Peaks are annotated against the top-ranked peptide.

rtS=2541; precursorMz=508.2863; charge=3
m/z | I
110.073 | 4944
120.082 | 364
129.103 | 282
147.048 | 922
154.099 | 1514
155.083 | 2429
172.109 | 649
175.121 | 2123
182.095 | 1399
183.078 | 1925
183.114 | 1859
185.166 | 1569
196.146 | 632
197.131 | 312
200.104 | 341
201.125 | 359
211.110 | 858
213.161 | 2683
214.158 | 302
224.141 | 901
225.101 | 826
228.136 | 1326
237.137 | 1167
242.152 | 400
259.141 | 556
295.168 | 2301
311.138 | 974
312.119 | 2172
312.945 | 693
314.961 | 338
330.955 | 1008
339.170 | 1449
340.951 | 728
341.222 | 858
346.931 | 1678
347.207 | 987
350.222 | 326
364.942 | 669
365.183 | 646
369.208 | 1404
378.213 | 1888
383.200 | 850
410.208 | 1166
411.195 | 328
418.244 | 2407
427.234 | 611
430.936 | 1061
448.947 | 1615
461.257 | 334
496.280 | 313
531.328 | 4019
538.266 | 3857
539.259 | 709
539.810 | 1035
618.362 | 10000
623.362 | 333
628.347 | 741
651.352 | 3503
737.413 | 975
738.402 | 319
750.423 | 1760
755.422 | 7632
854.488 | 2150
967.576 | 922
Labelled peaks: 175.121: y1 | 347.207: y3 | 418.244: y4 | 531.328: y5 | 618.362: y6 | 755.422: y7 | 378.213: y7^2 | 854.488: y8 | 967.576: y9 | 200.104: b2 | 259.141: y2-NH3 | 737.413: y7-H2O | 738.402: y7-NH3 | 369.208: y7-H2O^2 | 539.810: y10-NH3^2 | 182.095: b2-H2O | 183.078: b2-NH3 | 311.138: b3-H2O | 312.119: b3-NH3 | 410.208: b4-H2O | 411.195: b4-NH3 | 538.266: b5-H2O | 651.352: b6-H2O | 750.423: b7-H2O | 172.109: a2 | 183.114: internal SL-H2O | 185.166: internal LV-CO | 201.125: internal SL | 213.161: internal LV | 214.158: internal QL-CO | 225.101: internal HS | 228.136: internal VQ | 237.137: internal VH | 242.152: internal QL | 341.222: internal VQL | 350.222: internal LVH | 110.073: imm. H
Sequence: QAEVQLVHSLAATR - almost certain, 99%
PTMs: none | Elemental formula: C65H111N21O21 | Calculated mass: 1521.8263 Da | Precursor mass error: +7.0 ppm | Share of listed intensity explained: 75% | Backbone bonds with an ion: 9 of 13 | Source protein: Coiled-coil domain-containing protein 180 (CCDC180, Q9P1Z9) | Observed mass: 1521.837 Da

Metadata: Derived from Homo sapiens. Spectra were acquired by HCD fragmentation.